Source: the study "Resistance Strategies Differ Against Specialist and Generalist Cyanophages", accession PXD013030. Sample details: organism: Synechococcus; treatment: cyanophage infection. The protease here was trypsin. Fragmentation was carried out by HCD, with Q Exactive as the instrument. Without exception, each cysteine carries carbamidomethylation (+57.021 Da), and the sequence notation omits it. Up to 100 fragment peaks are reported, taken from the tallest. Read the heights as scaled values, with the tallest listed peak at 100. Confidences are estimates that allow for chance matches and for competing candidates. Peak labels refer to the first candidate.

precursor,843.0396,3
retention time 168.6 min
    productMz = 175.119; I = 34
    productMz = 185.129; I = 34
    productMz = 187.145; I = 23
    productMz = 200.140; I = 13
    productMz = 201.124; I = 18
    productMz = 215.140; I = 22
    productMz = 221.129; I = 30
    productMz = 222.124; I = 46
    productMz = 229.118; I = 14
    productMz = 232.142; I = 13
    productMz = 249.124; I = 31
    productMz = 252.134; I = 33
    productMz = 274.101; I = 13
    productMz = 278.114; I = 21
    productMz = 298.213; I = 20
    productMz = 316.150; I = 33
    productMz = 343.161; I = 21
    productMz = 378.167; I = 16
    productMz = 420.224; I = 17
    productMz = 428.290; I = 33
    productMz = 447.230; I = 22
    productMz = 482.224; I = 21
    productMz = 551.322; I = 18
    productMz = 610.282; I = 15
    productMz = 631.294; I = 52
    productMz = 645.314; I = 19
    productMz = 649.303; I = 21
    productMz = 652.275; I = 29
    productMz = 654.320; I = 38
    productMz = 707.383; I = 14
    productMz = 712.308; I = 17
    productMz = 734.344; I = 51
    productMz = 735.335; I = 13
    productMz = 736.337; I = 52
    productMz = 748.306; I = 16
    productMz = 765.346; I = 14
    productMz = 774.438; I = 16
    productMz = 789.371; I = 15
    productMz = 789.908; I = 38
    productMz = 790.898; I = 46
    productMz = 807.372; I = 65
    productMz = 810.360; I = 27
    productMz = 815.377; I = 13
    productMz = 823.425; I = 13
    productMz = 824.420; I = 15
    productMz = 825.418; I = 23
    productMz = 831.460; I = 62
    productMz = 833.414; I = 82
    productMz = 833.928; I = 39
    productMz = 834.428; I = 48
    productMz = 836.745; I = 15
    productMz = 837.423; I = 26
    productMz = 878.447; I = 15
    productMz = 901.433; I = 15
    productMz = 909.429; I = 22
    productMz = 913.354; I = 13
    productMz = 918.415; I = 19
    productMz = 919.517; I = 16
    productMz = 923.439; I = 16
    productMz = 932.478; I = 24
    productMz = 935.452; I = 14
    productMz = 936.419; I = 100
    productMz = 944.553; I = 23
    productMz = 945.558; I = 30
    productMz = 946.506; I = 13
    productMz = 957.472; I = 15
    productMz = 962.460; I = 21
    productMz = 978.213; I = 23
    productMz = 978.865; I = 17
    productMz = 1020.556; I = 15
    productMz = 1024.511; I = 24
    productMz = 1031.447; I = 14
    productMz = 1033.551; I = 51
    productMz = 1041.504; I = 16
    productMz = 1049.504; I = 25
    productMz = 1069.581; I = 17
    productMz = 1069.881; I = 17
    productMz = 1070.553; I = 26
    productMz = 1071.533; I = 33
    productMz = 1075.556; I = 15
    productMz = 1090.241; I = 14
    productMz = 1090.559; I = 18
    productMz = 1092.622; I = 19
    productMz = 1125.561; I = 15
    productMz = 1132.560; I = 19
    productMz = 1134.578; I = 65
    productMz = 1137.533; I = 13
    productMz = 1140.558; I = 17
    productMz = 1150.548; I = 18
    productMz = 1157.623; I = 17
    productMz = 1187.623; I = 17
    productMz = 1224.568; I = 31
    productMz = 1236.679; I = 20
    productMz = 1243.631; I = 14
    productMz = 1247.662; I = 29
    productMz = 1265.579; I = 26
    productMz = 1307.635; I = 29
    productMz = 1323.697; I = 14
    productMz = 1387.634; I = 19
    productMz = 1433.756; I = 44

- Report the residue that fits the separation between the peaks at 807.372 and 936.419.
  The residue matching the gap of 129.047 is glutamate (E), residue mass 129.043.

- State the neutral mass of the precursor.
  By the relation M = (m/z − 1.00728) × 3, M is 2526.097 Da.

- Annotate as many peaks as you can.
  175.119  y1
232.142  y2
278.114  b2
316.150  y5-18(2+)
447.230  y4
631.294  y5-18
649.303  y5
736.337  y6
789.371  y7-18
807.372  y7
918.415  y8-18
936.419  y8
1049.504  y9
1150.548  y10
1265.579  y11

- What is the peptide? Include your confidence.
  YNSSEGGAFYSVDTIEASW[+15.9949]NTGR [strong, 90%]

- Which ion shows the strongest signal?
  m/z 936.419: y8, the last 8 residues (EASWNTGR), charge 1+.

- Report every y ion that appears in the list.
  y1, y2, y4, y5, y6, y7, y8, y9, y10 and y11.

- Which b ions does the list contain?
  b2.